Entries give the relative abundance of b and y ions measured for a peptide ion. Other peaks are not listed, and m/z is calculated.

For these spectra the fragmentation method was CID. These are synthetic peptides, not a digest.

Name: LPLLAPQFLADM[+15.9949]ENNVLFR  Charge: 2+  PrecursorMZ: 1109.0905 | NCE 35
322.187 3 y2
324.228 4 b3
435.271 13 y3
437.312 7 b4
508.349 32 b5
534.340 5 y4
648.383 8 y5
733.461 6 b7
742.864 3 y12(2+)
762.426 10 y6
855.419 49 y14(2+)
880.529 10 b8
891.468 21 y7
947.480 5 y16(2+)
993.613 14 b9
1004.022 3 y17(2+)
1038.504 21 y8
1052.548 11 y18(2+)
1064.650 16 b10
1153.531 19 y9
1179.677 17 b11
1224.568 31 y10
1326.713 2 b12
1337.652 17 y11
1455.755 3 b13
1484.720 10 y12
1569.798 2 b14
1612.779 2 y13
1683.841 3 b15
1709.832 100 y14
1780.869 15 y15
1782.909 13 b16
1893.953 2 y16
1895.994 3 b17

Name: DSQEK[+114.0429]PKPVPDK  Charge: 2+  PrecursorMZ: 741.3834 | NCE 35
262.140 5 y2
331.125 3 b3
342.208 3 y6(2+)
359.193 88 y3
390.734 1 y7(2+)
458.261 2 y4
460.167 18 b4
511.803 14 y8(2+)
555.314 36 y5
562.291 2 b9(2+)
576.325 10 y9(2+)
610.817 6 b10(2+)
640.354 4 y10(2+)
668.331 18 b11(2+)
683.409 3 y6
683.870 100 y11(2+)
702.305 54 b5
780.461 97 y7
799.358 2 b6
927.453 11 b7
1022.599 27 y8
1024.506 2 b8
1123.574 89 b9
1151.642 12 y9
1220.627 3 b10
1335.654 13 b11

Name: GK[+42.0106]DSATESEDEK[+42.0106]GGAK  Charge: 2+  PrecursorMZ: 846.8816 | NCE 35
275.171 3 y3
332.193 14 y4
343.161 14 b3
430.193 7 b4
481.725 2 y9(2+)
501.230 19 b5
502.298 17 y5
546.246 4 y10(2+)
602.278 12 b6
631.341 15 y6
632.289 4 y12(2+)
675.805 4 y13(2+)
681.289 3 b12(2+)
709.799 1 b13(2+)
731.321 23 b7
733.318 6 y14(2+)
746.368 40 y7
773.829 2 b15(2+)
818.353 10 b8
875.411 29 y8
947.395 11 b9
962.443 100 y9
1062.422 10 b10
1091.485 47 y10
1191.465 6 b11
1192.533 79 y11
1263.570 17 y12
1350.602 28 y13
1361.570 11 b12
1418.592 3 b13
1465.629 24 y14
1475.613 2 b14
1546.650 8 b15

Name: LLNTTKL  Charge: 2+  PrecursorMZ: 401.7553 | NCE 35
132.102 7 y1
227.175 39 b2
260.197 2 y2
288.671 1 y5(2+)
336.208 11 b6(2+)
341.218 6 b3
345.213 3 y6(2+)
361.245 5 y3
442.266 2 b4
462.292 10 y4
543.314 6 b5
576.335 100 y5
671.409 17 b6
689.419 7 y6

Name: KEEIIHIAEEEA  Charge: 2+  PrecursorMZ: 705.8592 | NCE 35
219.098 1 y2
258.145 3 b2
348.140 3 y3
375.711 1 b6(2+)
387.187 2 b3
432.253 2 b7(2+)
467.771 4 b8(2+)
477.183 3 y4
500.271 7 b4
512.769 2 y9(2+)
532.293 10 b9(2+)
548.220 11 y5
577.290 2 y10(2+)
596.814 27 b10(2+)
613.356 24 b5
641.812 8 y11(2+)
661.304 100 y6
750.414 20 b6
798.363 30 y7
863.499 51 b7
911.447 21 y8
934.536 20 b8
1024.531 3 y9
1063.578 15 b9
1153.573 4 y10
1192.621 9 b10
1282.616 10 y11

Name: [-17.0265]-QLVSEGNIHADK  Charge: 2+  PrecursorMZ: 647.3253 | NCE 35
262.140 9 y2
324.192 17 b3
333.177 25 y3
377.696 3 y7(2+)
411.224 9 b4
442.217 4 y8(2+)
470.236 46 y4
485.733 67 y9(2+)
535.267 21 y10(2+)
540.266 3 b5
574.273 5 b11(2+)
583.320 15 y5
597.288 3 b6
697.363 10 y6
711.331 4 b7
754.384 100 y7
824.415 30 b8
883.427 27 y8
961.474 33 b9
970.459 46 y9
1032.511 18 b10
1069.527 1 y10
1147.538 15 b11

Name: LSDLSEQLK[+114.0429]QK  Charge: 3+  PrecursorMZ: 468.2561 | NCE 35
147.113 2 y1
201.123 8 b2
259.158 2 y3(2+)
275.171 8 y2
316.150 6 b3
379.730 5 y5(2+)
429.234 4 b4
444.251 4 y6(2+)
487.767 8 y7(2+)
516.266 2 b5
517.309 16 y3
544.309 12 y8(2+)
564.798 3 b9(2+)
601.822 100 y9(2+)
628.828 5 b10(2+)
630.393 8 y4
645.309 55 b6
758.452 2 y5
773.368 7 b7
886.452 1 b8

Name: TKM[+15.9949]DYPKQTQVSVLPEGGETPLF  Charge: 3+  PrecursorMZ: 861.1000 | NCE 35
376.223 11 y3
377.185 2 b3
477.271 2 y4
492.212 2 b4
555.268 1 b9(2+)
619.298 2 b10(2+)
655.276 7 b5
668.832 12 b11(2+)
712.348 2 b12(2+)
720.356 3 y7
752.328 4 b6
761.882 38 b13(2+)
818.424 72 b14(2+)
849.399 2 y8
931.472 6 b16(2+)
946.452 30 y9
959.983 1 b17(2+)
964.012 3 y18(2+)
988.493 3 b18(2+)
1045.544 3 y19(2+)
1053.015 13 b19(2+)
1059.536 17 y10
1103.538 100 b20(2+)
1152.065 1 b21(2+)
1158.604 1 y11
1208.607 12 b22(2+)
1245.636 5 y12

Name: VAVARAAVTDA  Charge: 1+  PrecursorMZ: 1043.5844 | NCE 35
497.319 3 b5
738.462 2 b8
839.510 3 b9
954.537 100 b10